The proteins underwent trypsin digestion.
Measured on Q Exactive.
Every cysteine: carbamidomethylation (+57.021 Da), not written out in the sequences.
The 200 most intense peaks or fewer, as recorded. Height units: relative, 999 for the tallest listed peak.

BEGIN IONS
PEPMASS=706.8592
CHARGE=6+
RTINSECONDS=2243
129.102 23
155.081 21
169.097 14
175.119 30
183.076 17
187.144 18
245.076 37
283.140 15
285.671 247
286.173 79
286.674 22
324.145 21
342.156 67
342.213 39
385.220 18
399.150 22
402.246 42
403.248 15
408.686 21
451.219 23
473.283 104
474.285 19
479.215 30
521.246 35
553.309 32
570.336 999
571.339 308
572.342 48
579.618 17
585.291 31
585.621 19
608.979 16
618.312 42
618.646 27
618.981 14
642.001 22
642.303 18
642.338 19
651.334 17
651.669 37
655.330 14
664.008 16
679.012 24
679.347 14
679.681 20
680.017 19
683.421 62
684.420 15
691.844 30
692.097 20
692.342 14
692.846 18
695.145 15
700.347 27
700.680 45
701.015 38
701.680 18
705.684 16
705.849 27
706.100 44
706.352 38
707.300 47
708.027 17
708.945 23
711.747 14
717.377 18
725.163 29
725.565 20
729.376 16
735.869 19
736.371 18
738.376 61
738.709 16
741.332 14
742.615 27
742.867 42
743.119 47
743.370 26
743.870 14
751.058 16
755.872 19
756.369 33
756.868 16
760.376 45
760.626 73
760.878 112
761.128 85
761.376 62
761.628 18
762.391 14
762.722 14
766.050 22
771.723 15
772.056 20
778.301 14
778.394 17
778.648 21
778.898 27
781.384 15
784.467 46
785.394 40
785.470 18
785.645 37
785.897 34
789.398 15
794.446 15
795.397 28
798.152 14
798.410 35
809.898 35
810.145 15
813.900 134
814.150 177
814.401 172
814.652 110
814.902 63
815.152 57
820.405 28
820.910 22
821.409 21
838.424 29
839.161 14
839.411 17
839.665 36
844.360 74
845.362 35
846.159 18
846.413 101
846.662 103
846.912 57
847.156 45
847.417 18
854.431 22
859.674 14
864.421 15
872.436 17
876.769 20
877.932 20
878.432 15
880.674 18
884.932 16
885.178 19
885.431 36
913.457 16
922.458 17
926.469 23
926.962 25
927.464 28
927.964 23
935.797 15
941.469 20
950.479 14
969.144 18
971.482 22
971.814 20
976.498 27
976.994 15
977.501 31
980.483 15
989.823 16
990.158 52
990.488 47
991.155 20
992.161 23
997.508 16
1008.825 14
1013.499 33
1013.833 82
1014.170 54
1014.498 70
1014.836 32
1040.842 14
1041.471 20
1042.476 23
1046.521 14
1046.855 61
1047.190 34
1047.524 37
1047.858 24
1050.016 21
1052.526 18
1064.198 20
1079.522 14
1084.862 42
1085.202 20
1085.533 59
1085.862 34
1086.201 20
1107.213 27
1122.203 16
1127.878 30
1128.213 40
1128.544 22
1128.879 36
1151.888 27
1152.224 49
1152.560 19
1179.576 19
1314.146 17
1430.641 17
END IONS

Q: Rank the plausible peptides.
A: FGHHGGNHPVKDVEKNVVM(+15.99)ITAQNHGFAVDEATLPANLR
How sure: 0.99

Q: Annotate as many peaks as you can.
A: y(1) 175.119 | y(3) 402.246 | y(4) 473.283 | y(5) 570.336 | y(5) 2+ 285.671 | y(6) 683.421 | y(6) 2+ 342.213 | y(7) 784.467 | b(3) 342.156 | b(4) 479.215 | b(8) 844.360 | b(12) 2+ 642.303 | b(13) 2+ 691.844 | b(15) 2+ 820.405 | b(16) 3+ 585.291 | b(17) 3+ 618.312 | b(18) 2+ 976.498 | b(18) 3+ 651.334 | b(19) 2+ 1050.016 | b(19) 3+ 700.347 | b(21) 3+ 771.723 | b(22) 3+ 795.397 | b(27) 3+ 989.823 | b(28) 3+ 1013.499 | b(29) 3+ 1046.521 | b(30) 3+ 1084.862 | b(31) 3+ 1127.878 | y(3)-NH3 385.220 | y(5)-NH3 553.309 | y(16)-NH3 2+ 854.431 | b(3)-H2O 324.145 | a(4) 451.219 | int. PA 169.097 | int. DE 245.076 | int. PAN 283.140 | y(5) 2+ isotope 286.173 | y(5) 2+ 2nd isotope 286.674 | y(3) isotope 403.248 | y(4) isotope 474.285 | y(5) isotope 571.339 | y(5) 2nd isotope 572.342 | b(16) 3+ isotope 585.621 | b(17) 3+ isotope 618.646 | b(17) 3+ 2nd isotope 618.981 | b(18) 3+ isotope 651.669 | y(6) isotope 684.420 | b(13) 2+ isotope 692.342 | b(13) 2+ 2nd isotope 692.846 | b(19) 3+ isotope 700.680 | b(19) 3+ 2nd isotope 701.015 | b(21) 3+ isotope 772.056 | y(7) isotope 785.470 | b(15) 2+ isotope 820.910 | b(15) 2+ 2nd isotope 821.409 | b(8) isotope 845.362 | b(18) 2+ isotope 976.994 | b(18) 2+ 2nd isotope 977.501 | b(27) 3+ isotope 990.158 | b(27) 3+ 2nd isotope 990.488 | b(28) 3+ isotope 1013.833 | b(28) 3+ 2nd isotope 1014.170 | b(28) 3+ 3rd isotope 1014.498 | b(30) 3+ isotope 1085.202 | b(30) 3+ 2nd isotope 1085.533 | b(30) 3+ 3rd isotope 1085.862 | b(31) 3+ isotope 1128.213 | b(31) 3+ 2nd isotope 1128.544 | b(31) 3+ 3rd isotope 1128.879

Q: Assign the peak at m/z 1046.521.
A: The peak at m/z 1046.521 is assigned to b(29) 3+, which represents the first 29 residues (FGHHGGNHPVKDVEKNVVMITAQNHGFAV), charge 3+.

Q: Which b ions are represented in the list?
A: b3, b4, b8, b12, b13, b15, b16, b17, b18, b19, b21, b22, b27, b28, b29, b30 and b31.